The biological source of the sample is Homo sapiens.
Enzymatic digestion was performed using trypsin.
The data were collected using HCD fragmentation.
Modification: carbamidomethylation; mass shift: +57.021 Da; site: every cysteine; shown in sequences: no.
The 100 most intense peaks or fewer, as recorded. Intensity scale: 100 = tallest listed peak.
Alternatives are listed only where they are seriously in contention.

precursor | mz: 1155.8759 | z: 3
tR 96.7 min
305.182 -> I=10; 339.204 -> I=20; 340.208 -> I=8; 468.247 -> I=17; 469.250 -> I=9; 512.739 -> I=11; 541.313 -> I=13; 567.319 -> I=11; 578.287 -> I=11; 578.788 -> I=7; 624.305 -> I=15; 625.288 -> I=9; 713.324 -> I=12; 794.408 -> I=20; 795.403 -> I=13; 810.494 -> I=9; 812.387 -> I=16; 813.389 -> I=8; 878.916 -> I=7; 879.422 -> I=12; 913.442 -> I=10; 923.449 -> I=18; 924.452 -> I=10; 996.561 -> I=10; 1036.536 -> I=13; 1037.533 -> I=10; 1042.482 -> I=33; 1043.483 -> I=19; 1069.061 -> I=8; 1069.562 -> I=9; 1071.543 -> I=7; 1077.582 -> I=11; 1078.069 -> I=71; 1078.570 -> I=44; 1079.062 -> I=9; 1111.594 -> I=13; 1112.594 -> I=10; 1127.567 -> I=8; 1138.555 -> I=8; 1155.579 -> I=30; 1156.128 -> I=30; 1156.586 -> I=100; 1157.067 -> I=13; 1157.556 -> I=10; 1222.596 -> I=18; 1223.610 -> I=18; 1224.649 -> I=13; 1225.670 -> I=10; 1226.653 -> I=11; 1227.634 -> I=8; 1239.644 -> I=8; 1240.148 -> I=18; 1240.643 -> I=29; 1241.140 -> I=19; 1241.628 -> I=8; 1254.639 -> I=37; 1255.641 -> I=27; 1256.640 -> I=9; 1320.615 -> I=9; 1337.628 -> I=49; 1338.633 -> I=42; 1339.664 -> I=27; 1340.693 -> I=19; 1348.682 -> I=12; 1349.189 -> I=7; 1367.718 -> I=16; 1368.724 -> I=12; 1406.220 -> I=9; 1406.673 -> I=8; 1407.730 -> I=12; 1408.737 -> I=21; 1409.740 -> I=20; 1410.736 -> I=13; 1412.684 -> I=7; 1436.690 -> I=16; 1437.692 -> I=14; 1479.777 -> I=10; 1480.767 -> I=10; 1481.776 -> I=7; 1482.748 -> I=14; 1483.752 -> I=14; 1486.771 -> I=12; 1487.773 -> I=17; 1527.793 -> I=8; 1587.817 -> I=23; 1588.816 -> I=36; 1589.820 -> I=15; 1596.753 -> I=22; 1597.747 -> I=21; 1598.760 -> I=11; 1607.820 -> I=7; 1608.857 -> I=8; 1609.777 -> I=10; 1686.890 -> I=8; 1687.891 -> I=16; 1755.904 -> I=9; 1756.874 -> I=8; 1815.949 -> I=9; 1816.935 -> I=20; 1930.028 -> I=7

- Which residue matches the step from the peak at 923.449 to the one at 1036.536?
  The gap amounts to 113.087; the matching residue is leucine or isoleucine (L/I) at residue mass 113.084.

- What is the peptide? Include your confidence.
  NRSPEEVTELVLDNCLCVN(deam)GEIEGLNDTFK 0.99

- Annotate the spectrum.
  624.31 = y5+; 794.41 = y7+ +GL; 923.45 = y8+ +E; 1036.54 = y9+ +I; 1222.60 = y11+ +GE; 1337.63 = y12+ +N(deam); 1436.69 = y13+ +V; 713.32 = b6+; 812.39 = b7+ +V; 913.44 = b8+ +T; 1042.48 = b9+ +E; 578.29 = b10++ +L; 1254.64 = b11+ +V; 1367.72 = b12+ +L; 1482.75 = b13+ +D; 878.92 = b15++ +NC; 1320.62 = y12-NH3+; 512.74 = b9-H2O++; 1138.56 = b10-NH3+; 578.79 = b10++ iso1; 813.39 = b7+ iso1; 879.42 = b15++ iso1; 924.45 = y8+ iso1; 1037.53 = y9+ iso1; 1043.48 = b9+ iso1; 1223.61 = y11+ iso1; 1255.64 = b11+ iso1; 1256.64 = b11+ iso2; 1338.63 = y12+ iso1; 1368.72 = b12+ iso1; 1437.69 = y13+ iso1; 1483.75 = b13+ iso1

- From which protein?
  Acidic leucine-rich nuclear phosphoprotein 32 family member E (ANP32E, Q9BTT0), residues 13 to 42.